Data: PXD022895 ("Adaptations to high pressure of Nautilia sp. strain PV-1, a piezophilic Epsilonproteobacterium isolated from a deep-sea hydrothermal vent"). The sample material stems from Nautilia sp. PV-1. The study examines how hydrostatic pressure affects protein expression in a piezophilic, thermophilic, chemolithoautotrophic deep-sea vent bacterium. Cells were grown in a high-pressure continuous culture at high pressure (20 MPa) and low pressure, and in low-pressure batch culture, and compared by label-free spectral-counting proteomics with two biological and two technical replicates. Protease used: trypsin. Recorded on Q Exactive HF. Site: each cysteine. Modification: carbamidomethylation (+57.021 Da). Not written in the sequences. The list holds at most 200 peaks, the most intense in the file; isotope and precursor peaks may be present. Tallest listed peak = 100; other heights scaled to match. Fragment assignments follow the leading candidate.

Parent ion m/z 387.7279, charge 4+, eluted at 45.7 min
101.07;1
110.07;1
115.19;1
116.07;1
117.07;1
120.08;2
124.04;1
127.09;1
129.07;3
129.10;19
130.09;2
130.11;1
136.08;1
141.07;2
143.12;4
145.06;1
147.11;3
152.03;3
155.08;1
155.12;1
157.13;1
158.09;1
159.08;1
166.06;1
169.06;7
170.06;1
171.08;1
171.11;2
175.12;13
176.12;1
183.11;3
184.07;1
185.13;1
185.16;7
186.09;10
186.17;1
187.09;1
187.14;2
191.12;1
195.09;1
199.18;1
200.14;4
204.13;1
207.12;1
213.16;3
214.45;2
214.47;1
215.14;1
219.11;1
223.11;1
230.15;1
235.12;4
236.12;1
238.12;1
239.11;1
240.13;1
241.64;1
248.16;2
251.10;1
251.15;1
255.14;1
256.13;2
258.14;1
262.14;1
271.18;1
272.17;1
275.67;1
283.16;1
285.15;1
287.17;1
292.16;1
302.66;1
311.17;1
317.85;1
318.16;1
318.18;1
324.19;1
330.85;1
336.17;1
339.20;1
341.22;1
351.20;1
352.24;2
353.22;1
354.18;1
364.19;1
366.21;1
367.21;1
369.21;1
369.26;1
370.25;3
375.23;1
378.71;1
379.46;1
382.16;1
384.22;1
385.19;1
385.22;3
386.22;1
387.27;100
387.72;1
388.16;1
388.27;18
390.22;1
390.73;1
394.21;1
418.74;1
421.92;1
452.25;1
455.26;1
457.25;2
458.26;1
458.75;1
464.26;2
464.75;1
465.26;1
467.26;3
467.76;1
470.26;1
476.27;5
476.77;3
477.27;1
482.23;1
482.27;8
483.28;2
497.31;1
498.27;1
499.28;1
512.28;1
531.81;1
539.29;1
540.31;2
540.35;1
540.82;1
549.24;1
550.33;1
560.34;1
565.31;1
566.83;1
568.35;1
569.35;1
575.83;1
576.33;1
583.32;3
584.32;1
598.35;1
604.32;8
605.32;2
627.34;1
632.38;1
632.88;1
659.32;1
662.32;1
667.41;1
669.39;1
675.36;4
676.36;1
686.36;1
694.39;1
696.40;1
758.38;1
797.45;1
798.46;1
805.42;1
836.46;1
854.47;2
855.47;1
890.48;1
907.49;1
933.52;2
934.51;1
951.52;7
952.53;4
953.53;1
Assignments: none
Leading candidate: unidentified